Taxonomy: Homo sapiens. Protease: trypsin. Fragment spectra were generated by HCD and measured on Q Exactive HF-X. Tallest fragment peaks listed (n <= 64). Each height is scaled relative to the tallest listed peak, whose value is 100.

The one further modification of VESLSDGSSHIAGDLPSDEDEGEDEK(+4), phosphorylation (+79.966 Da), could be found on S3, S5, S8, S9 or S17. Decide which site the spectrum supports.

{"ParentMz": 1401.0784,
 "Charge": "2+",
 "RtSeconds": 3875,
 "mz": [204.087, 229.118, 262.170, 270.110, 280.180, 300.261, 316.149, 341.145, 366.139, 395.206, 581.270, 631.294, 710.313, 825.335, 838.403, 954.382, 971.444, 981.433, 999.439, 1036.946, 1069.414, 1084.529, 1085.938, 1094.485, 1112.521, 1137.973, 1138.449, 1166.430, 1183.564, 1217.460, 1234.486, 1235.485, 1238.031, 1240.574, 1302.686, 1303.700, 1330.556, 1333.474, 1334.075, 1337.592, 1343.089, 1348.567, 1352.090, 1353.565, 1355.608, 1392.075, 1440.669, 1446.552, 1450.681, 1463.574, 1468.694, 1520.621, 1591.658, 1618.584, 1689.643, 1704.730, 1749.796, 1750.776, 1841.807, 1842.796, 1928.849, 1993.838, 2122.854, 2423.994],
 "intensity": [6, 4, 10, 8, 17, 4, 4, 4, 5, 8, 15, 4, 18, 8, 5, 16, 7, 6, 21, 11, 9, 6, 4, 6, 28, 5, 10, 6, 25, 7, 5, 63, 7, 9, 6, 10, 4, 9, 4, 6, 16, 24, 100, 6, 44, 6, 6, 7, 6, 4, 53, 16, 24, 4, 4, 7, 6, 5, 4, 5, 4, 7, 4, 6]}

Compatible with b11 at 1112.521, b14 at 1355.608 and b15 at 1468.694: S17. Not compatible: S9. Ion evidence (b11 at 1112.521, b14 at 1355.608 and b15 at 1468.694) fits S17, not S8. Putting the modification on S17 matches b11 at 1112.521, b14 at 1355.608 and b15 at 1468.694; putting it on S5 does not. Position of the modification: S17. Written out: VESLSDGSSHIAGDLPS(ph)DEDEGEDEK(+4).

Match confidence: 0.99
Annotated peaks: y2 280.180; y3 395.206; y5 581.270; y6 710.313; y7 825.335; y8 954.382; y9 1069.414; y11 1333.474; y12 1446.552; y14 1618.584; y15 1689.643; y20++ 1085.938; b2 229.118; b3 316.149; b6 631.294; b10 999.439; b11 1112.521; b12 1183.564; b13 1240.574; b14 1355.608; b15 1468.694; y2-H2O 262.170; y10-H3PO4 1138.449; y11-H3PO4 1235.485; y12-H3PO4 1348.567; y13-H3PO4 1463.574; y14-H3PO4 1520.621; y15-H3PO4 1591.658; y16-H3PO4 1704.730; y17-H3PO4 1841.807; y18-H3PO4 1928.849; y20-H3PO4++ 1036.946; y22-H3PO4++ 1137.973; y23-H2O++ 1234.486; y24-H3PO4++ 1238.031; b10-H2O 981.433; b14-H2O 1337.592; b15-H2O 1450.681; b18-H3PO4 1749.796; b20-H3PO4 1993.838; b24-H3PO4 2423.994; a10 971.444; a11 1084.529; prec-H3PO4++ 1352.090; prec-H2O++ 1392.075; y17-H3PO4 M+1 1842.796